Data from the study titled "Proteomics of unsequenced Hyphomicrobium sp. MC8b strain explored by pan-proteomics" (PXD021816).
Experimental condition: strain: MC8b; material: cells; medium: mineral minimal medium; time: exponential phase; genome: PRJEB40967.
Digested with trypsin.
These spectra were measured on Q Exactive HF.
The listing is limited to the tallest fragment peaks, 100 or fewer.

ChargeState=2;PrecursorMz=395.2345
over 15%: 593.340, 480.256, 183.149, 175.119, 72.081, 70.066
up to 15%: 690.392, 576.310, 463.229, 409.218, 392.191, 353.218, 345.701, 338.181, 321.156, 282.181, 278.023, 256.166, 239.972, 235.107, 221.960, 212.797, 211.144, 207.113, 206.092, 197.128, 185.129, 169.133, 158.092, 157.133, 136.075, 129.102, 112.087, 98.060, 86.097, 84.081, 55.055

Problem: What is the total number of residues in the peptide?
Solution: 7 residues.

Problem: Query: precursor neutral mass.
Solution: The expression (m/z − 1.00728) × 2 evaluates to 788.454 Da.

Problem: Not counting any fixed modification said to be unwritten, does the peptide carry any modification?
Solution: No, nothing to report.

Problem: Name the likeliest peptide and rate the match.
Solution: VPLAAYR
Match confidence: high, 99%

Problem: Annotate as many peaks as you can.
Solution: 70.066 [Imm-P] | 480.256 [y4] | 593.340 [y5] | 183.149 [internal PL-CO] | 72.081 [Imm-V] | 175.119 [y1] | 86.097 [Imm-L/I] | 211.144 [internal PL] | 169.133 [a2] | 409.218 [y3] | 321.156 [y2-NH3] | 690.392 [y6] | 345.701 [y6 2+] | 197.128 [b2] | 136.075 [Imm-Y] | 392.191 [y3-NH3] | 158.092 [y1-NH3] | 282.181 [internal PLA] | 338.181 [y2] | 185.129 [internal LA] | 207.113 [internal AY-CO] | 256.166 [internal LAA] | 463.229 [y4-NH3] | 576.310 [y5-NH3] | 235.107 [internal AY] | 112.087 [Imm-R-NH3] | 157.133 [internal LA-CO] | 353.218 [internal PLAA]

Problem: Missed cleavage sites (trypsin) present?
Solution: No, none.

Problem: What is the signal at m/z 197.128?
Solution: Assignment for m/z 197.128: b2, i.e. the first 2 residues (VP), charge 1+.

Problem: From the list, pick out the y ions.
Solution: y1, y2, y3, y4, y5 and y6.

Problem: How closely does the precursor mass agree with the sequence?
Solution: Error 0.0 ppm vs. calculated m/z 395.2345.